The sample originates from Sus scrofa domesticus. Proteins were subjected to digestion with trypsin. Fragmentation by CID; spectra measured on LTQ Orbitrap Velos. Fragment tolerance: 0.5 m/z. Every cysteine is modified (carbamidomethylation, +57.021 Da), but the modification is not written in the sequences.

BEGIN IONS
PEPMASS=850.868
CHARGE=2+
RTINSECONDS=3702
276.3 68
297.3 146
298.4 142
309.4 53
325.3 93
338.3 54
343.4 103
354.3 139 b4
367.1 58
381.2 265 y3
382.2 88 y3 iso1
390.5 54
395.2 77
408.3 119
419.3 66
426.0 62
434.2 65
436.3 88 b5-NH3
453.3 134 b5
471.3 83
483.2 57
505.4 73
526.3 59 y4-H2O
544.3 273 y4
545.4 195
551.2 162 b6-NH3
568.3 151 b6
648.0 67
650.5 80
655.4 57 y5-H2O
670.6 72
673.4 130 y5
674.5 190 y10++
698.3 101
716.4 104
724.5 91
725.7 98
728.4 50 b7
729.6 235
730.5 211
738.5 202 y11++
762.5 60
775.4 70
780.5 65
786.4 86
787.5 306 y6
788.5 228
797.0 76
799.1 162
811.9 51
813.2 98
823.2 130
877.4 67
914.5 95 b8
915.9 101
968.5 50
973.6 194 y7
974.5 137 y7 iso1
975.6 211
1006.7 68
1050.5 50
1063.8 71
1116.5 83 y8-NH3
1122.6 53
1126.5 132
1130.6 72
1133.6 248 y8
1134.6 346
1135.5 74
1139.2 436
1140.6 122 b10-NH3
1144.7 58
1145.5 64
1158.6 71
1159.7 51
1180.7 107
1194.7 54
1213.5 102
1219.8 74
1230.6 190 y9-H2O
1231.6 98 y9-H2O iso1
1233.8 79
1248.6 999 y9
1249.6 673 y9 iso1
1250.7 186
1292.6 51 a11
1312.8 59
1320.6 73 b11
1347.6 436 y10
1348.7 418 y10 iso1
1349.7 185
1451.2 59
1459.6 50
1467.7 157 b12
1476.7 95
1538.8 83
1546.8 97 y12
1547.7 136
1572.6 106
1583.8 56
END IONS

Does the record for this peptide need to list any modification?
Negative.

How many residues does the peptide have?
Peptide length = 14 residues.

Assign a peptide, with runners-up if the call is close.
1. GPAQVDCWNEYFSK (prob. 99%)

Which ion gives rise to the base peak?
Ion y9 is the peak at m/z 1248.6: the last 9 residues (DCWNEYFSK), charge 1+.

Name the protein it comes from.
CFAP97 domain containing 1 (A0A8D1S5G6), residues 179 to 192; number of other genes with the same peptide: 2.